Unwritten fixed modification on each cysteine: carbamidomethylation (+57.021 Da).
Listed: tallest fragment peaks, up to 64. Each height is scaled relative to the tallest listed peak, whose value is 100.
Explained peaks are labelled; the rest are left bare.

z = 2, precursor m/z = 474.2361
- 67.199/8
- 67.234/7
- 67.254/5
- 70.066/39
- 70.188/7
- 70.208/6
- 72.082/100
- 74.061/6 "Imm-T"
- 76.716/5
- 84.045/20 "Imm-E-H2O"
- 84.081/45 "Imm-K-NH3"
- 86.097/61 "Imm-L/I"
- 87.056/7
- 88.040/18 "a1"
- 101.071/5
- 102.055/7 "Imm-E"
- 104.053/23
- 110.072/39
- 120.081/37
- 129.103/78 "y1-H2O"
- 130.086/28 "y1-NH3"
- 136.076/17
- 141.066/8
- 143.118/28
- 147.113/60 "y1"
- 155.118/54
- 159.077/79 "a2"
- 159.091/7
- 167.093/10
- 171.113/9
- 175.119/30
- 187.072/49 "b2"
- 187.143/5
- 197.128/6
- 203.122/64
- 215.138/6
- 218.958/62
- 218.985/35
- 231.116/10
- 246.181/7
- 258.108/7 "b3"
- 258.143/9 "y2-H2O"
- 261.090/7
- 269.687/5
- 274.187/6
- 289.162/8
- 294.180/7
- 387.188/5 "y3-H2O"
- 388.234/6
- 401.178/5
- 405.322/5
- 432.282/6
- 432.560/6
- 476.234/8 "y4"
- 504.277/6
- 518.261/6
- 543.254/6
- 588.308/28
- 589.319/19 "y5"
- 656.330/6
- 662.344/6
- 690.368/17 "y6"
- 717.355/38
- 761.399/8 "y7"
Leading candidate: DAATIAEEK
Match probability: 0.98
Modifications: none; Calculated monoisotopic mass: 946.4607 Da; Matched intensity: 39%; Bonds covered: 5 of 8; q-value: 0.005; Taxon: Drosophila melanogaster; Neutral mass: 946.458 Da; Order not shown by the fragments: D1-A2, A6-E8

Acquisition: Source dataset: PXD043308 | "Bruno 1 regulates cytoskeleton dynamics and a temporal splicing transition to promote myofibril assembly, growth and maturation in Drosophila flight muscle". Organism(s): Drosophila melanogaster. Sample details: material: flight muscle. For digestion, trypsin was used. For these measurements the instrument was Q Exactive HF and fragmentation was done by HCD.